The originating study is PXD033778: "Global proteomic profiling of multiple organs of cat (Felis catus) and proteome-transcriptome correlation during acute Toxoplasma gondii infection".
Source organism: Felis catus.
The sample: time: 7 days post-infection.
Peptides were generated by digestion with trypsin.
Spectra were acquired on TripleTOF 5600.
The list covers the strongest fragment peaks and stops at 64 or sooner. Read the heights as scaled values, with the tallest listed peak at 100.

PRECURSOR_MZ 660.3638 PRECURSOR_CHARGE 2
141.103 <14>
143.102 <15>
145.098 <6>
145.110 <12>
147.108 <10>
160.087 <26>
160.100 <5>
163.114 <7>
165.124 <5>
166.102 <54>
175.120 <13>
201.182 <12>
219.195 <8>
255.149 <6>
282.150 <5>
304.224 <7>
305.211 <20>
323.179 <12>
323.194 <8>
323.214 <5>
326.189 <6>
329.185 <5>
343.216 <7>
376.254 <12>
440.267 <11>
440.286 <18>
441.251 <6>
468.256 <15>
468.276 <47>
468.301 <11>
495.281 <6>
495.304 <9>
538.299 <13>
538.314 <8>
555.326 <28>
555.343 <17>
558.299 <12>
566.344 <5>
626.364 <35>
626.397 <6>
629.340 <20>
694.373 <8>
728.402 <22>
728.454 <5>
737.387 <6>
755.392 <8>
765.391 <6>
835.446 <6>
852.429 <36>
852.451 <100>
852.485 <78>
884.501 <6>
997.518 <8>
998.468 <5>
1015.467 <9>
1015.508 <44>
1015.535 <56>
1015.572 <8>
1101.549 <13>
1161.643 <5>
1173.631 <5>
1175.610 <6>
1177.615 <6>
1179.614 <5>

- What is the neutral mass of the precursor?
  A neutral mass of 1318.713 Da follows from (m/z − 1.00728) × 2.

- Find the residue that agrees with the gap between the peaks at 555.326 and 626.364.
  Subtraction gives 71.038, which matches the residue mass of alanine (A) (71.037).

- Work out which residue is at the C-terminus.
  R (arginine).

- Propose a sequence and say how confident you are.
  1. (itraq8)-YPEAPPSVR (99%)

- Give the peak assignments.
  175.120 = y1 | 305.211 = whole tag | 440.267 = y4-18 | 440.286 = a1 | 441.251 = y4-17 | 468.276 = b1 | 538.299 = y5-17 | 555.326 = y5 | 626.364 = y6 | 694.373 = b3 | 852.451 = y8

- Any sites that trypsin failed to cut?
  No.

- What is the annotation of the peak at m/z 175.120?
  The ion at m/z 175.120 is y1, corresponding to the last residue (R), charge 1+.

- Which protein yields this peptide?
  Ubiquitin conjugating enzyme E2 V2 (UBE2V2, A0ABI7X716), residues 73 to 81.